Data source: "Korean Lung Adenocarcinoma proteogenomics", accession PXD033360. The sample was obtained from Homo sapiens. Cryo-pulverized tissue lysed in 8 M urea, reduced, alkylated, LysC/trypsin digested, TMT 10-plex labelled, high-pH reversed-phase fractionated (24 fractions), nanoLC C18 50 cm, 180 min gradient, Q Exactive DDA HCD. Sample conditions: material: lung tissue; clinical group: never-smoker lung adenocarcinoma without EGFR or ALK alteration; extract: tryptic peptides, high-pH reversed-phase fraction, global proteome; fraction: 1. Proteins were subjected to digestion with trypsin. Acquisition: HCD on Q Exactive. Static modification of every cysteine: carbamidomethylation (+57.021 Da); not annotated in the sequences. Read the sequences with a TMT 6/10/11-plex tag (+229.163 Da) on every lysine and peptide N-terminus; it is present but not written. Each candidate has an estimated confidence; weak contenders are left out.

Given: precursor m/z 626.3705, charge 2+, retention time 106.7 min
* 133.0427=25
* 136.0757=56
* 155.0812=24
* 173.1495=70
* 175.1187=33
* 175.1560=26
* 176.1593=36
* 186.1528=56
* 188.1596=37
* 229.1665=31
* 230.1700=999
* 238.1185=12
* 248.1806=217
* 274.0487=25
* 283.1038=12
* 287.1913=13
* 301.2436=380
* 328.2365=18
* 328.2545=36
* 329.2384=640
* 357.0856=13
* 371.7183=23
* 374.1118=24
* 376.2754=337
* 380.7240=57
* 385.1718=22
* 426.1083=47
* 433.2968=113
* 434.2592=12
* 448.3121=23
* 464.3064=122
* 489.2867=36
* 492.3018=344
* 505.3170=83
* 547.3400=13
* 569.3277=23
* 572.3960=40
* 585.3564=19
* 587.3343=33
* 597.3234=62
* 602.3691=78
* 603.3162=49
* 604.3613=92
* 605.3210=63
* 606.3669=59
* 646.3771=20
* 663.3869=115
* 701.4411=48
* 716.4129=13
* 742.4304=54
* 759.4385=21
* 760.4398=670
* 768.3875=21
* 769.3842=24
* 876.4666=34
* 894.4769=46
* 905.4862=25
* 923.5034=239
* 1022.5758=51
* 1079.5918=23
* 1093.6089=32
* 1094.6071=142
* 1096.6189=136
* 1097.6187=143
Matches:
  VYPGTEK, 0.99
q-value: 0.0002
Protein match: Sciellin (SCEL, O95171)
Location: 416-422
Taxon: Homo sapiens
Peaks accounted for: 136.0757 (imm(Y)), 155.0812 (internal PG), 230.1700 (tag ion), 301.2436 (a1), 329.2384 (b1), 371.7183 (y5-18^2+), 376.2754 (y1), 380.7240 (y5^2+), 385.1718 (internal PGTE), 464.3064 (a2), 492.3018 (b2), 505.3170 (y2), 606.3669 (y3), 646.3771 (b4), 663.3869 (y4), 742.4304 (y5-18), 760.4398 (y5), 876.4666 (b6), 905.4862 (y6-18), 923.5034 (y6)